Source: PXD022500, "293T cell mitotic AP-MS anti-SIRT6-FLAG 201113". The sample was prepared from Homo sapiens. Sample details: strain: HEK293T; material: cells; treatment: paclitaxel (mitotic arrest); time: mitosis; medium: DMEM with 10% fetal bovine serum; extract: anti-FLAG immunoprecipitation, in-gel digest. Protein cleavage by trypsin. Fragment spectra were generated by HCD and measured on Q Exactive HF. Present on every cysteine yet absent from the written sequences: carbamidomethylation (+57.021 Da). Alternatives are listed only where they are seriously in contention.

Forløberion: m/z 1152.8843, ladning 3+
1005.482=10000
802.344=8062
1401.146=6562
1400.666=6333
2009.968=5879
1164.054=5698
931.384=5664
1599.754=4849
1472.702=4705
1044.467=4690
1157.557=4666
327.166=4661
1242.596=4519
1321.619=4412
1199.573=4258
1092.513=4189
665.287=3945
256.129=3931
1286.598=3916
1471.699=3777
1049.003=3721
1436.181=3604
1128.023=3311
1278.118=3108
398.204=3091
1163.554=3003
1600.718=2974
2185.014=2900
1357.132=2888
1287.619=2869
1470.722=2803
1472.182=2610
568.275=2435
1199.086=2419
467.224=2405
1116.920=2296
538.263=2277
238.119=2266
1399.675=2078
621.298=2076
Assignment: STAPSAAASASASAAASSPAGGGAEALELLEHCGVCR[Methyl] (confidence 85%); or another sequence or form (confidence 15%)
Mods: methylation on R37
Chemical formula: C140H230N44O54S2
Theoretical neutral mass: 3455.6045 Da
Precursor error: +7.7 ppm
Share of listed intensity explained: 78%
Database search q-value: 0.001
Measured neutral mass: 3455.631 Da
Order taken from the database: S1-A6, P19-A24, C33-R37
Labelled peaks: 665.287 [y5], 802.344 [y6], 931.384 [y7], 1044.467 [y8], 1157.557 [y9], 1286.598 [y10], 1399.675 [y11], 1470.722 [y12], 1599.754 [y13], 2009.968 [y19], 1005.482 [y19++], 1049.003 [y20++], 1092.513 [y21++], 1128.023 [y22++], 1163.554 [y23++], 1199.086 [y24++], 1242.596 [y25++], 1278.118 [y26++], 1321.619 [y27++], 1357.132 [y28++], 1400.666 [y29++], 1436.181 [y30++], 1471.699 [y31++], 568.275 [b7-H2O], 238.119 [int. APS-H2O], 256.129 [int. APS], 327.166 [int. APSA], 398.204 [int. PSAAA], 1164.054 [y23++ iso1]